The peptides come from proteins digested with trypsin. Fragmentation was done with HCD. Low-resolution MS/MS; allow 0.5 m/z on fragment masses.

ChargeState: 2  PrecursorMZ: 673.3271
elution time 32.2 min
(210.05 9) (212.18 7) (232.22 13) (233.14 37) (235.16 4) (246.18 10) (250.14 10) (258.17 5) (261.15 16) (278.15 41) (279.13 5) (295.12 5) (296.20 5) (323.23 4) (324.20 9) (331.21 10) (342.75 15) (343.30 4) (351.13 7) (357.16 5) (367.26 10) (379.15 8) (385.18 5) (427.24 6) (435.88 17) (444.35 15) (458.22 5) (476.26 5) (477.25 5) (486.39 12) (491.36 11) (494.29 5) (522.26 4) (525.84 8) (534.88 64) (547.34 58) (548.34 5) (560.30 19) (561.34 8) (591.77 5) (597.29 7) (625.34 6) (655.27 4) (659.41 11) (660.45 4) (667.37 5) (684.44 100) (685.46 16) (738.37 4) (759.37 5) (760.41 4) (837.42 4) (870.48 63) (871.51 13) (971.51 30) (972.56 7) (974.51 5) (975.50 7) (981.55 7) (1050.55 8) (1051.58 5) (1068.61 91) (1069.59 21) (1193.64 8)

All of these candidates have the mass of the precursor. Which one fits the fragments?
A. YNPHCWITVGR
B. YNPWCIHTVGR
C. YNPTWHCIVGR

Best fit: C

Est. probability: 99%
Marked peaks:
232.22 y2
331.21 y3
444.35 y4
547.34 y5
684.44 y6
342.75 y6++
870.48 y7
435.88 y7++
971.51 y8
486.39 y8++
1068.61 y9
534.88 y9++
278.15 b2
476.26 b4
667.37 y6-NH3
1050.55 y9-H2O
261.15 b2-NH3
357.16 b3-H2O
458.22 b4-H2O
250.14 a2
548.34 y5 13C
685.46 y6 13C
871.51 y7 13C
972.56 y8 13C
1069.59 y9 13C